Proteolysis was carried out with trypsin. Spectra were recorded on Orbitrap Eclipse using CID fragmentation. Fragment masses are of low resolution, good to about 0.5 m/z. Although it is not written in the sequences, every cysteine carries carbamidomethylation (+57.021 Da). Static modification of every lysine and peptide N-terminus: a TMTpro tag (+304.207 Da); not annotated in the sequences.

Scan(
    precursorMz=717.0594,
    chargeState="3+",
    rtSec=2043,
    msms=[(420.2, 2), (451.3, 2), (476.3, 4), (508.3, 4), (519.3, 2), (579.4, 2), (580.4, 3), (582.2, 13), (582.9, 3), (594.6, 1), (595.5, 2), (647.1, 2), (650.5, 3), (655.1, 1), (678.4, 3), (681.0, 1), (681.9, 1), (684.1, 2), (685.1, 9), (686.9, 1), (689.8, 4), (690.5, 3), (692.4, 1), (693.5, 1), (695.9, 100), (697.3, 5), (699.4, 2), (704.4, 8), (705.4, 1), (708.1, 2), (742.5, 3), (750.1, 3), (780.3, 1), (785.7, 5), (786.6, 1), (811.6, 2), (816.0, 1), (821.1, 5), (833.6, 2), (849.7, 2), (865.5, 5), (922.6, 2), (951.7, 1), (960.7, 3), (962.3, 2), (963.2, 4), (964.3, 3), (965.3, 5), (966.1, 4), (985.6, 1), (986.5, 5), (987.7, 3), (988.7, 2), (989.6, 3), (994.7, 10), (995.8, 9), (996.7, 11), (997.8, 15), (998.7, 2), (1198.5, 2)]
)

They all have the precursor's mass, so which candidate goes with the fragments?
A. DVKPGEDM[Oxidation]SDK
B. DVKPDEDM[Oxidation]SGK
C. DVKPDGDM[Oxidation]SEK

Selected: B, DVKPDEDM[Oxidation]SGK. Matches among the b and y ions: 9 for A, 17 for B and 13 for C.

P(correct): 99%
Explained peaks: [(420.2, "b1"), (476.3, "b3²⁺"), (508.3, "y2"), (582.2, "b5²⁺"), (647.1, "b6²⁺"), (704.4, "b7²⁺"), (742.5, "y4"), (865.5, "y10²⁺"), (986.5, "y6"), (987.7, "y6 13C")]